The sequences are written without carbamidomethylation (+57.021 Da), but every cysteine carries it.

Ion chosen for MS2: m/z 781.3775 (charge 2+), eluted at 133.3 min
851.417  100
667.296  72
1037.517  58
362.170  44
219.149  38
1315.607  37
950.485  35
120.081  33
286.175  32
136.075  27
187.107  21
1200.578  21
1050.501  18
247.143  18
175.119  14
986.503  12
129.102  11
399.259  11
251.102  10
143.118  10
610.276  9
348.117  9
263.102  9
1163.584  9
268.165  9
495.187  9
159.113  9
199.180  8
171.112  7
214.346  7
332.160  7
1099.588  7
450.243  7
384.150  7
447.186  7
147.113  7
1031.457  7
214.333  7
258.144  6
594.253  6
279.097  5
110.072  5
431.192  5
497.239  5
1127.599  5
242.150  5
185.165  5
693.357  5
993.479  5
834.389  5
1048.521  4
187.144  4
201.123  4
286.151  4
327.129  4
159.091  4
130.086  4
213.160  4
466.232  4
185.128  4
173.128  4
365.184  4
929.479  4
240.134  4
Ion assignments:
175.119 y(1)
450.243 y(3)
610.276 y(4)
667.296 y(5)
851.417 y(7)
950.485 y(8)
1037.517 y(9)
1200.578 y(10)
1315.607 y(11)
247.143 b(2)
362.170 b(3)
286.151 y(2)-NH3
834.389 y(7)-NH3
594.253 b(5)-H2O
219.149 a(2)
143.118 int(VA-CO)
171.112 int(VA)
185.128 int(AL)
240.134 int(SVA-H2O)
242.150 int(ALG)
251.102 int(YS)
258.144 int(SVA)
263.102 int(FD)
279.097 int(DY)
120.081 imm F
136.075 imm Y
Suggested sequence: VFDYSVALGCFQR
Probability correct: 99%
Modified residues: only the fixed ones; Share of listed intensity explained: 67%; Bonds covered: 9 of 12; Measured neutral mass: 1560.740 Da; Order not fixed by the main ion series: V1-F2, A7-L8, F11-Q12
Probable co-eluting peptide: SVVIIGGGWGGLTM(ox)AK, charge 2, m/z 781.42; its peaks: y(1) 147.113, b(2) 187.107, b(3) 286.175, y(3) 365.184, b(4) 399.259, y(4) 466.232, y(7) 693.357, y(10) 993.479, y(11) 1050.501, y(12) 1163.584

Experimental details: Recorded for this sample: organism: microbial mat metagenome (Epsilon- and Gammaproteobacteria); material: filamentous microbial biofilm; setting: shallow-water marine gas vent, about 3 m depth; extract: total protein, Laemmli buffer and urea, in-gel trypsin digest; method: label-free nanoLC-MS/MS, C18, Q Exactive HF, data-dependent acquisition. Protease for the digest: trypsin.